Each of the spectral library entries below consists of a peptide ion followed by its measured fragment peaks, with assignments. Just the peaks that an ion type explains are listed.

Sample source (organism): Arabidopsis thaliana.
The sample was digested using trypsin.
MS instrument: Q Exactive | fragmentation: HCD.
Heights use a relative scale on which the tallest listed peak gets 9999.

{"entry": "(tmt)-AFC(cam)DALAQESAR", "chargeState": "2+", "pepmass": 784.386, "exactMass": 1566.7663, "mz_values": [158.092,175.118,230.168,273.209,301.206,723.330,775.394,794.369,845.446,907.460,978.497,1267.581], "intensity_values": [1806,5388,9999,1262,2090,4543,1406,3031,5078,1491,2773,2062], "label": ["y1-NH3","y1","whole tag","a1","b1","b4","p-H2O++","b5","y8","b6","b7","y11"]}
Assignment confidence: 99%